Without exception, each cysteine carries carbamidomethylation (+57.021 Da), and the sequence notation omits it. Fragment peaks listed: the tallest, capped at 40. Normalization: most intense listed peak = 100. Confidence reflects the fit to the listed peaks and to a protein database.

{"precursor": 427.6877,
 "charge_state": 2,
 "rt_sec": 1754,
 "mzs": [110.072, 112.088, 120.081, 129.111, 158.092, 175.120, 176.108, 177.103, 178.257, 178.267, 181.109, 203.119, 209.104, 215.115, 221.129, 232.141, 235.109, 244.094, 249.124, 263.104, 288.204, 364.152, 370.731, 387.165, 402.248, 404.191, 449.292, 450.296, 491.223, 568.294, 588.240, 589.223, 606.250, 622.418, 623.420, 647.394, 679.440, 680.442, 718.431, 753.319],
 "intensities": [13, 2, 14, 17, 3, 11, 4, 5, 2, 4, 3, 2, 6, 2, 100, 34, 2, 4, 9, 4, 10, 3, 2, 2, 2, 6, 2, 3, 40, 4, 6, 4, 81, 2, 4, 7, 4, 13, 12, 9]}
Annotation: 221.13 a(2) | 606.25 y(6) | 491.22 y(5) | 232.14 y(2) | 120.08 Imm-F | 175.12 y(1) | 753.32 y(7) | 249.12 b(2) | 404.19 y(4) | 588.24 y(6)-H2O | 589.22 y(6)-NH3 | 263.10 internal FD | 158.09 y(1)-NH3 | 364.15 b(3) | 235.11 internal FD-CO | 215.12 y(2)-NH3 | 387.17 y(4)-NH3 | 112.09 Imm-R-NH3
Interpretation: TFDSGDGR [99%]
Elemental formula: C34H51N11O15 | Precursor error: +5.0 ppm | Backbone bonds with an ion: 6 of 7 | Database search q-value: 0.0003 | Taxon: Rhizobium etli | Observed mass: 853.361 Da

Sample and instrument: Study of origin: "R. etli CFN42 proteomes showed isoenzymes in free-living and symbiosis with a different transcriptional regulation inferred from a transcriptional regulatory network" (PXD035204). Sample source (organism): Rhizobium etli CFN 42. Experimental condition: strain: CFN42; material: bacteroids from root nodules; setting: symbiosis with Phaseolus vulgaris; time: 18 days post-inoculation. Proteins were subjected to digestion with trypsin. Precursors were fragmented using HCD; instrument: LTQ.